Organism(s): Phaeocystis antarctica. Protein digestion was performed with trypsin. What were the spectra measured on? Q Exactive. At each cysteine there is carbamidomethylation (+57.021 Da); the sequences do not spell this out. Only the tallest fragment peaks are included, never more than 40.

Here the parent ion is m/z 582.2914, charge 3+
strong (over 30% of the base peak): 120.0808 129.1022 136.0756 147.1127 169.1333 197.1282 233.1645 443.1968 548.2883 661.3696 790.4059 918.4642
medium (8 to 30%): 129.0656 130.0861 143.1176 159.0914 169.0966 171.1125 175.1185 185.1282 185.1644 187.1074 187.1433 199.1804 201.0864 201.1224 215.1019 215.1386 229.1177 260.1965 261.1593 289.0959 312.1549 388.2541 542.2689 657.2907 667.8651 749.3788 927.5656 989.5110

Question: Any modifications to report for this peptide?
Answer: Negative.

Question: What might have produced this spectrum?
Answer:
#1 VDPVMDVAGAELCGALK (confidence 0.99)

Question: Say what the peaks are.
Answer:
129.1022,y1-H2O
130.0861,y1-NH3
147.1127,y1
187.1074,a2
215.1019,b2
260.1965,y2
289.0959,int. CGA
312.1549,b3
388.2541,y4
443.1968,int. DPVM
542.2689,b5
548.2883,y5
657.2907,b6
661.3696,y6
790.4059,y7
918.4642,y9
989.5110,y10

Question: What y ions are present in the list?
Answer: y1, y2, y4, y5, y6, y7, y9 and y10.